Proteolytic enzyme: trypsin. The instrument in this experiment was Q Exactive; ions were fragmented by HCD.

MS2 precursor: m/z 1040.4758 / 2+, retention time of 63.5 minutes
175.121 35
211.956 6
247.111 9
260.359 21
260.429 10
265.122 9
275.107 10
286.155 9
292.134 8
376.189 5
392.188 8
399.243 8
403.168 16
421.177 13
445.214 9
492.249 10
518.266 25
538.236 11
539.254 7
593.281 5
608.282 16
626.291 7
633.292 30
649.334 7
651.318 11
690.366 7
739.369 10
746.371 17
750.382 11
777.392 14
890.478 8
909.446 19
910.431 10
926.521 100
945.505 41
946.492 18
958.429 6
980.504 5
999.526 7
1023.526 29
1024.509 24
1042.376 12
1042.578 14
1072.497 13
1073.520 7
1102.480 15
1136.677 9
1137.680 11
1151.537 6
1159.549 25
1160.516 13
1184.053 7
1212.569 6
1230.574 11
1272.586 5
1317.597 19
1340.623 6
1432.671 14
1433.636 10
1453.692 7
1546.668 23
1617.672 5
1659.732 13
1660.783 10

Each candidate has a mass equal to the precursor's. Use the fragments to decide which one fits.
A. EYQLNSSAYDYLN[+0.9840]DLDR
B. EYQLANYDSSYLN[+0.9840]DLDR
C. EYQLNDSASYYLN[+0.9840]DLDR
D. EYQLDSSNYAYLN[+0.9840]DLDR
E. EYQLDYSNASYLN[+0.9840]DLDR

Best fit: C
Matched b and y ion counts: 8 for A, 8 for B, 12 for C, 8 for D and 8 for E.

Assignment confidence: 99%
Peak identities:
  175.12 y1
  265.12 a2
  275.11 b2-H2O
  392.19 int YLN[+0.9840]
  403.17 b3-H2O
  421.18 b3
  518.27 y4
  633.29 y5
  746.37 y6
  909.45 y7
  1072.50 y8
  1159.55 y9
  1212.57 y10-H2O
  1230.57 y10
  1317.60 y11
  1546.67 y13
  1659.73 y14